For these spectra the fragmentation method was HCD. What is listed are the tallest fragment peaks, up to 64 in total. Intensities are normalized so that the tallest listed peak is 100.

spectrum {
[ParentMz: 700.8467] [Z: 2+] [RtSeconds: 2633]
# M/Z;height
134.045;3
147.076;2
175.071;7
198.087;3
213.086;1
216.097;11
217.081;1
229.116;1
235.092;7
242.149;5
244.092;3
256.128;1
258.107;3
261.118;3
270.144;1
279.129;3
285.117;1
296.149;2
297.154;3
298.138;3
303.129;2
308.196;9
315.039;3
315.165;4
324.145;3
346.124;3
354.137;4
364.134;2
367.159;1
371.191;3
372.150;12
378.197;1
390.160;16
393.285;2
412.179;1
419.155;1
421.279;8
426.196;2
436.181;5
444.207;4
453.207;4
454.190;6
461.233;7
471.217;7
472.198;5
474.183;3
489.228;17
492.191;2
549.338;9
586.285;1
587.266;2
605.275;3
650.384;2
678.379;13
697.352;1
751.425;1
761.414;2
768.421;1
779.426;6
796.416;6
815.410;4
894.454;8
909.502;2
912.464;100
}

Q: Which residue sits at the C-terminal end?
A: Aspartate, symbol D.

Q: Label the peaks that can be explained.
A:
134.05	y1+
147.08	a2+
175.07	b2+
198.09	SQ-H2O internal
216.10	SQ internal
217.08	y2-H2O+
235.09	y2+
242.15	LQ internal
244.09	b3-H2O+
258.11	QE internal
285.12	SSQ-H2O internal
297.15	SQV-H2O internal
303.13	SSQ internal
308.20	PPI internal
315.17	SQV internal
346.12	y3-H2O+
364.13	y3+
371.19	LQE internal
372.15	b4-H2O+
390.16	b4+
421.28	PPIL internal
461.23	a5+
471.22	b5-H2O+
472.20	b5-NH3+
474.18	y4-H2O+
489.23	b5+
492.19	y4+
549.34	PPILQ internal
586.29	b6+
587.27	y5-H2O+
605.28	y5+
678.38	PPILQE internal
768.42	a8+
796.42	b8+
815.41	y7+
894.45	y8-H2O+
909.50	b9+
912.46	y8+

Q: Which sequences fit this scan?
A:
1) SSSQVPPILQETD (0.99)

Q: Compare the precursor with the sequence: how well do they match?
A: Referenced to the computed m/z of 700.8488, the error is -3.0 ppm.